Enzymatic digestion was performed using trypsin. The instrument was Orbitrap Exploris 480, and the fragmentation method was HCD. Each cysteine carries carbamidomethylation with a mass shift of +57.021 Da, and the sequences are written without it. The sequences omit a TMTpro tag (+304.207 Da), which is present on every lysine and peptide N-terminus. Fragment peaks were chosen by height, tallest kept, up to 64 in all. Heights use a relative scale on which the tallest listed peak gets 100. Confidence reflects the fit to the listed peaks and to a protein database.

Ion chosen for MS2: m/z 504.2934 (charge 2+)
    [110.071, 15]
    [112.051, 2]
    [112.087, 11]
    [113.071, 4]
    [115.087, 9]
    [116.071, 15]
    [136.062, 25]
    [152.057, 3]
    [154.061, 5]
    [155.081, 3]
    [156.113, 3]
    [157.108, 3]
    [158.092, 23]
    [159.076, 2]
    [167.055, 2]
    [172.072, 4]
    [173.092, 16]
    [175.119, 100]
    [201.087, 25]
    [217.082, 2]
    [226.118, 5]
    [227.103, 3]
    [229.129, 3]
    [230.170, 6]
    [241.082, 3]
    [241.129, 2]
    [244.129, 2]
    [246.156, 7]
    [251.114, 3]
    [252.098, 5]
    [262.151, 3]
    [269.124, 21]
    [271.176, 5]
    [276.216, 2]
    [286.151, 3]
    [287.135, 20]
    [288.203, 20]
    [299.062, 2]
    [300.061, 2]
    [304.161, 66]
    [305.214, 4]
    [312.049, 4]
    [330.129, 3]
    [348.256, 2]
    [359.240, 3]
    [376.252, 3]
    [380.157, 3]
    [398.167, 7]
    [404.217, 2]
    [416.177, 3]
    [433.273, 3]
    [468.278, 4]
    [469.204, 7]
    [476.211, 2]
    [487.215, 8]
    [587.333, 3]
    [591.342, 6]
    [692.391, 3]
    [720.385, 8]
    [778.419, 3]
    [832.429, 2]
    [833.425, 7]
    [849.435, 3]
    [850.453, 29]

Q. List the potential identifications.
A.
#1 AGASELR (0.95)

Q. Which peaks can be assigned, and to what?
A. 112.087 is immonium R-NH3, 157.108 is y1-H2O, 158.092 is y1-NH3, 175.119 is y1, 244.129 is y4-NH3 2+, 271.176 is y2-NH3, 288.203 is y2, 305.214 is whole tag, 348.256 is a1, 376.252 is b1, 433.273 is b2, 591.342 is b4, 692.391 is a5, 720.385 is b5

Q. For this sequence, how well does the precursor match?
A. The m/z calculates to 504.2939, so the error is -0.9 ppm.

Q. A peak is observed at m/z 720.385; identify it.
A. That's b5 at m/z 720.385, in other words the first 5 residues (AGASE), charge 1+.

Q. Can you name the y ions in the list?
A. y1 and y2.

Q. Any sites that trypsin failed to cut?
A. Missed sites: 0.